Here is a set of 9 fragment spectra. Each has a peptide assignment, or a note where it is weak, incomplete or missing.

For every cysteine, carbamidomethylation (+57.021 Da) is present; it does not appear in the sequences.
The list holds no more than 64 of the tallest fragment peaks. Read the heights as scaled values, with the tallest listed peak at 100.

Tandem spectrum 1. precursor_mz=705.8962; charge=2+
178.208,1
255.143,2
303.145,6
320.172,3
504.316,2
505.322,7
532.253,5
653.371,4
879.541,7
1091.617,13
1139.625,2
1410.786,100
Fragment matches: 653.371 = y7+, 879.541 = y9+, 1091.617 = y11+, 320.172 = b2+, 532.253 = b4+, 1139.625 = b11+, 255.143 = y2-NH3+, 303.145 = b2-NH3+, 1410.786 = parent+
Potential peptides: {"YRPDLLPAAAAPR": 0.90}
Modified residues: none | Monoisotopic mass: 1409.7779 Da | Precursor neutral mass: 1409.778 Da

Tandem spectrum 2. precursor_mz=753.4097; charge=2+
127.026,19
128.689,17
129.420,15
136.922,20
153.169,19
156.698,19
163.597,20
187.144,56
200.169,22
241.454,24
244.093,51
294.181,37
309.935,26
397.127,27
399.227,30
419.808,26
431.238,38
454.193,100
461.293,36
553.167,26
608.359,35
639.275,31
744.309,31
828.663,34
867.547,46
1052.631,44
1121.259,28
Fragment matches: 294.181 = y2+, 431.238 = y3+, 867.547 = y7+, 1052.631 = y9+, 454.193 = b4+, 639.275 = b6+, 608.359 = int(PLLHF)
Potential peptides: {"[Gln->pyro-Glu]-QVNEGQIPLLHFK": 0.90}
Modified residues: cyclisation to pyroglutamate on the N-terminus | Monoisotopic mass: 1504.8038 Da | Precursor neutral mass: 1504.805 Da

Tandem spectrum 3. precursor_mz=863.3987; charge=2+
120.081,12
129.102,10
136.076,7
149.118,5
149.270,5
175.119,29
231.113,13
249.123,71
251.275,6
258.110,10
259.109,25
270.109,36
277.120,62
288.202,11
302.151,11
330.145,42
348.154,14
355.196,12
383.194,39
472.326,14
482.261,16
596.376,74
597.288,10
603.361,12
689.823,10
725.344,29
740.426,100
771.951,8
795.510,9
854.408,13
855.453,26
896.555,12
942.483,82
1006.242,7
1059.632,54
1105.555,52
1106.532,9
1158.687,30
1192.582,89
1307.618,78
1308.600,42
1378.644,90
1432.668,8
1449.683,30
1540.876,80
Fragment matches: 175.119 = y1+, 288.202 = y2+, 472.326 = y4+, 603.361 = y5+, 740.426 = y6+, 855.453 = y7+, 942.483 = y8+, 1105.555 = y9+, 1192.582 = y10+, 1307.618 = y11+, 1378.644 = y12+, 689.823 = y12++, 1449.683 = y13+, 725.344 = y13++, 277.120 = b2+, 348.154 = b3+, 1432.668 = y13-NH3+, 259.109 = b2-H2O+, 330.145 = b3-H2O+, 249.123 = a2+, 258.110 = int(AAD), 120.081 = F immonium, 136.076 = Y immonium
Potential peptides: {"EFAADSYSDHMALLR": 0.99}
Modified residues: none | Monoisotopic mass: 1724.7828 Da | Precursor neutral mass: 1724.783 Da

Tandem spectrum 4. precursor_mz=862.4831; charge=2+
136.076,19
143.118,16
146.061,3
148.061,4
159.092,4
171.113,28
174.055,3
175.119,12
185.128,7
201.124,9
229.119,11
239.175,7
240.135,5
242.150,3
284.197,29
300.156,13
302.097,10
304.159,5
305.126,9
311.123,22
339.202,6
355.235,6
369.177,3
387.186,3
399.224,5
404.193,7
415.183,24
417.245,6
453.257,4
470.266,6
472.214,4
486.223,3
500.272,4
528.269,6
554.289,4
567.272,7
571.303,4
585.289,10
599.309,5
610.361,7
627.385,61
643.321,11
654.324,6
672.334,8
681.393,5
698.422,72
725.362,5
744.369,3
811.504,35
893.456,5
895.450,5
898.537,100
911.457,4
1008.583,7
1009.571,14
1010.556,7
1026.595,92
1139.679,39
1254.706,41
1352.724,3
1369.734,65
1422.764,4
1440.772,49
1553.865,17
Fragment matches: 175.119 = y1+, 304.159 = y2+, 417.245 = y3+, 627.385 = y5+, 698.422 = y6+, 811.504 = y7+, 898.537 = y8+, 1026.595 = y9+, 1139.679 = y10+, 1254.706 = y11+, 1369.734 = y12+, 1440.772 = y13+, 1553.865 = y14+, 171.113 = b2+, 284.197 = b3+, 355.235 = b4+, 470.266 = b5+, 585.289 = b6+, 610.361 = y5-NH3+, 681.393 = y6-NH3+, 1008.583 = y9-H2O+, 1009.571 = y9-NH3+, 1422.764 = y13-H2O+, 895.450 = b9-H2O+, 143.118 = a2+, 185.128 = int(LA), 201.124 = int(SI), 229.119 = int(DL), 242.150 = int(LQ), 300.156 = int(LAD), 302.097 = int(ADD), 399.224 = int(VLAD), 415.183 = int(LADD)
Potential peptides: {"AVLADDLQSIAPLLER": 0.99}
Modified residues: none | Monoisotopic mass: 1722.9516 Da | Precursor neutral mass: 1722.952 Da

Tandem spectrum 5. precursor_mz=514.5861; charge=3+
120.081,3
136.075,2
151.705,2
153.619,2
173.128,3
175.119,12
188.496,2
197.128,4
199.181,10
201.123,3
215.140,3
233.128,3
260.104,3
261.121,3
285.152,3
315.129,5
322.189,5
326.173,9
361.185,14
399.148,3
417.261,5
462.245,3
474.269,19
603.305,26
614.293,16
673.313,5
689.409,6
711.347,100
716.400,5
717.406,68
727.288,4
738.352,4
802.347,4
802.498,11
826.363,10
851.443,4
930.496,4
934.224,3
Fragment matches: 175.119 = y1+, 361.185 = y3+, 474.269 = y4+, 603.305 = y5+, 716.400 = y6+, 930.496 = y8+, 727.288 = b7+, 826.363 = b8+, 326.173 = int(DPI)
Potential peptides: {"GDNDPIDVIEIGER": 0.99}
Modified residues: none | Monoisotopic mass: 1540.7369 Da | Precursor neutral mass: 1540.736 Da

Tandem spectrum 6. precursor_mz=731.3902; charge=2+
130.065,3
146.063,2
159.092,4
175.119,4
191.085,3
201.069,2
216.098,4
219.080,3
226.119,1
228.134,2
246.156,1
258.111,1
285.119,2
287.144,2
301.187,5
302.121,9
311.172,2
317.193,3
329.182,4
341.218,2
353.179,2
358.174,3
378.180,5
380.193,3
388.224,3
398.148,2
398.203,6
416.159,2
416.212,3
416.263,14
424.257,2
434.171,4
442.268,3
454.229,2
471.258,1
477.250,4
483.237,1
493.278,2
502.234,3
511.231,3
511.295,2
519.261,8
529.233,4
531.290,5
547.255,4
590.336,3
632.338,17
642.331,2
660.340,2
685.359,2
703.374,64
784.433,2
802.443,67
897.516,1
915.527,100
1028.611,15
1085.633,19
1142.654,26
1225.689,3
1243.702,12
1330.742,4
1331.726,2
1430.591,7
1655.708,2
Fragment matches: 175.119 = y1+, 246.156 = y2+, 317.193 = y3+, 416.263 = y4+, 531.290 = y5+, 632.338 = y6+, 703.374 = y7+, 802.443 = y8+, 915.527 = y9+, 1028.611 = y10+, 1085.633 = y11+, 1142.654 = y12+, 1243.702 = y13+, 1330.742 = y14+, 219.080 = b2+, 434.171 = b5+, 547.255 = b6+, 660.340 = b7+, 685.359 = y7-H2O+, 784.433 = y8-H2O+, 897.516 = y9-H2O+, 1225.689 = y13-H2O+, 201.069 = b2-H2O+, 302.121 = b3-H2O+, 416.159 = b5-H2O+, 642.331 = b7-H2O+, 191.085 = a2+, 519.261 = a6+, 216.098 = int(TGG), 228.134 = int(GGI), 329.182 = int(TGGI), 341.218 = int(GGIL)
Potential peptides: {"MSTGGILVATDVAAR": 0.99}
Modified residues: none | Monoisotopic mass: 1460.7657 Da | Precursor neutral mass: 1460.766 Da

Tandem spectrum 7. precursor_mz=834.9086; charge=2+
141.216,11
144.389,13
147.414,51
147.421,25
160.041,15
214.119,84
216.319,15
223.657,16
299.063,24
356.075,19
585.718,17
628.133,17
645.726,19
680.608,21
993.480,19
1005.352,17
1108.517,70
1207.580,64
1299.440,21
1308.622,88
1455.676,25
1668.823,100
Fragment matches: 993.480 = y8+, 1108.517 = y9+, 1207.580 = y10+, 1308.622 = y11+, 1455.676 = y12+, 214.119 = b2+
Potential peptides: {"VNFTVDEIRAMMDK": 0.90}
Modified residues: none | Monoisotopic mass: 1667.8011 Da | Precursor neutral mass: 1667.803 Da

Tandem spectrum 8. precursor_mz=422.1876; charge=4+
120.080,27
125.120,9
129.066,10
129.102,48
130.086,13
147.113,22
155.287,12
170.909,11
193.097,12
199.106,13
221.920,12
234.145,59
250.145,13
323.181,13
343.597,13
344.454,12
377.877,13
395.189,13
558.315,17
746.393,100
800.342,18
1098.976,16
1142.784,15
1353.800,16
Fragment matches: 147.113 = y1+, 234.145 = y2+, 129.102 = y1-H2O+, 130.086 = y1-NH3+, 800.342 = b6-NH3+, 120.080 = F immonium
Potential peptides: {"KFM[Oxidation]EQHPEM[Oxidation]DFSK": 0.60}
Precursor neutral mass: 1684.721 Da

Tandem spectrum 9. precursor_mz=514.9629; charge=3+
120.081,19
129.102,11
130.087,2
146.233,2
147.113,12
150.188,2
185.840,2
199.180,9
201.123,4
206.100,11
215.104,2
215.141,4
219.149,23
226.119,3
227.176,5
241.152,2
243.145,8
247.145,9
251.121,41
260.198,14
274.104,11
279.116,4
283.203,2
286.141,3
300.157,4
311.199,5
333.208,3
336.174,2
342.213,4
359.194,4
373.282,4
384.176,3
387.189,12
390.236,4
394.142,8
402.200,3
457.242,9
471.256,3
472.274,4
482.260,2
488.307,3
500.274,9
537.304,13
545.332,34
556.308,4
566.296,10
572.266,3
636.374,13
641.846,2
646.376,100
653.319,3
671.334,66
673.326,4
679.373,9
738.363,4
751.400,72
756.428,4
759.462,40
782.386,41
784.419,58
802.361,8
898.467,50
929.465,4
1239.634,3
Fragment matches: 147.113 = y1+, 260.198 = y2+, 373.282 = y3+, 488.307 = y4+, 545.332 = y5+, 646.376 = y6+, 759.462 = y7+, 243.145 = b2+, 342.213 = b3+, 457.242 = b4+, 556.308 = b5+, 671.334 = b6+, 336.174 = b6++, 784.419 = b7+, 129.102 = y1-H2O+, 130.087 = y1-NH3+, 226.119 = b2-NH3+, 653.319 = b6-H2O+, 756.428 = a7+, 199.180 = int(II-CO), 215.104 = int(VD), 215.141 = int(IT), 227.176 = int(II), 274.104 = int(TGD), 286.141 = int(GDI), 387.189 = int(ITGD)
Potential peptides: {"NKVDVDIITGDILK": 0.99}
Modified residues: none | Monoisotopic mass: 1541.8665 Da | Precursor neutral mass: 1541.867 Da

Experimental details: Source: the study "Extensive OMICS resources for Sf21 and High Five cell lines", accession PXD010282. Species in the dataset: Spodoptera frugiperda and Trichoplusia ni. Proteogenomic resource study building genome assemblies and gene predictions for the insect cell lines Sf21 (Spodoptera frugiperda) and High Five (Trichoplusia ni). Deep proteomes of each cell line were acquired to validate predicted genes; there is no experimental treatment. The proteins were cleaved with trypsin. These are deconvoluted peaks, so an ion of higher charge, the precursor included, can appear at its 1+ m/z.